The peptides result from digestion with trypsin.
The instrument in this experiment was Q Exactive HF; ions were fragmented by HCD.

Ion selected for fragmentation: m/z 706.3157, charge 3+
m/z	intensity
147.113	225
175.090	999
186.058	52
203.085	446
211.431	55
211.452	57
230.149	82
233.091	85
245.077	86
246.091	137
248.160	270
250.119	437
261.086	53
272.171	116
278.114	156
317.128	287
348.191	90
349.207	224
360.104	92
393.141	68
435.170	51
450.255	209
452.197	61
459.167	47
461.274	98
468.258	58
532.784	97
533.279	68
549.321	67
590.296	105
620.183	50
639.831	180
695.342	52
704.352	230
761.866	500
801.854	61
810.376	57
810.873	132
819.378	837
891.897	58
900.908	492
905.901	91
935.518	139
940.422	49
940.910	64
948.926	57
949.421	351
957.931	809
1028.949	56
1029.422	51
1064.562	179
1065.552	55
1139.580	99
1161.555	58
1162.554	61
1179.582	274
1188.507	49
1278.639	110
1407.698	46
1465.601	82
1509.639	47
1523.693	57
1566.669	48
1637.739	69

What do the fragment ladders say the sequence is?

A precursor at m/z 706.3157 with charge 3+ means a neutral mass of 2115.925 Da.

The y series is read from the C-terminus and starts from water plus a proton (19.018):
y1 147.113: +128.095 = K
y2 248.160: +101.047 = T
y3 349.207: +101.047 = T
y4 450.255: +101.048 = T
y5 549.321: +99.066 = V
y 935.518: +386.197 = a gap, left open
y 1064.562: +129.044 = E
y 1179.582: +115.020 = D
y 1278.639: +99.057 = V
y 1407.698: +129.059 = E
y 1637.739: +230.041 = maybe D + D
MH+ exceeds the last y ion by 479.19, corresponding to a gap, left open

The b series goes from the N-terminus, and its starting value is a proton (1.007):
b2 203.085: +202.078 = a gap, perhaps A + M, or D + S, or T + T
b3 317.128: +114.043 = N

The complement of y 1637.739 lies 163.07 from b 317.128: Y

The steps fix (202.078 Da)NY(230.041 Da)EVDE(386.197 Da)VTTTK, where a mass stands for residues that they leave open.

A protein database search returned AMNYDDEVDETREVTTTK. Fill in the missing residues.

202.078 Da is AM, whose residues add up to 202.078.
230.041 Da is DD, whose residues add up to 230.054.
386.197 Da is TRE, whose residues add up to 386.191.
The peptide's calculated mass is 2115.927 Da.

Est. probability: 0.99
Marked peaks: 147.113 = y1, 175.090 = a2, 203.085 = b2, 230.149 = y2-H2O, 245.077 = DE internal, 246.091 = MN internal, 248.160 = y2, 250.119 = NY-CO internal, 278.114 = NY internal, 317.128 = b3, 349.207 = y3, 360.104 = DDE internal, 393.141 = NYD internal, 450.255 = y4, 468.258 = y8++, 532.784 = y9++, 549.321 = y5, 590.296 = y10++, 639.831 = y11++, 695.342 = y12-H2O++, 704.352 = y12++, 761.866 = y13++, 810.376 = y14-H2O++, 810.873 = y14-NH3++, 819.378 = y14++, 891.897 = y15-H2O++, 900.908 = y15++, 935.518 = y8, 948.926 = y16-H2O++, 949.421 = y16-NH3++, 957.931 = y16++, 1064.562 = y9, 1162.554 = y10-NH3, 1179.582 = y10, 1278.639 = y11, 1407.698 = y12, 1637.739 = y14